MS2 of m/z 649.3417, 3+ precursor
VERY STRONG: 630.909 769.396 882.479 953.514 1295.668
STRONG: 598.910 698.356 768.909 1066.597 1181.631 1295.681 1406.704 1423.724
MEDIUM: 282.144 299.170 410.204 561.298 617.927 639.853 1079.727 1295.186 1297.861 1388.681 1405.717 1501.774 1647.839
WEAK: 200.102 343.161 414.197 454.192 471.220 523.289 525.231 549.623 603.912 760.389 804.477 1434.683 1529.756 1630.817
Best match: [Gln->pyro-Glu]-QVAQLQNDLAIAHSDLAR - very high
Modified residues: cyclisation to pyroglutamate on the N-terminus
Molecular formula: C83H136N26O28
Calculated mass: 1945.0017 Da
Precursor error: +0.8 ppm
Share of listed intensity explained: 72%
Backbone bonds with an ion: 11 of 17
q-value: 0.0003
Source protein: LOB domain-containing protein (LOC112275321, A0A7I4CCH5)
Location: 93-110
Organism: Physcomitrium patens
Ions assigned:
200.102	internal-AQ
282.144	b3
299.170	internal-VAQ
343.161	internal-NDL
410.204	b4
414.197	internal-NDLA
471.220	internal-LQND
523.289	b5
561.298	y5
698.356	y6
760.389	y14-NH3²⁺
768.909	y14²⁺
769.396	y7
882.479	y8
953.514	y9
1066.597	y10
1181.631	y11
1295.668	y12
1405.717	y13-H2O
1406.704	y13-NH3
1423.724	y13
1647.839	y15-NH3

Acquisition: The sample under study is from Physcomitrium patens. The enzyme used for digestion was trypsin. The instrument in this experiment was LTQ Orbitrap Velos.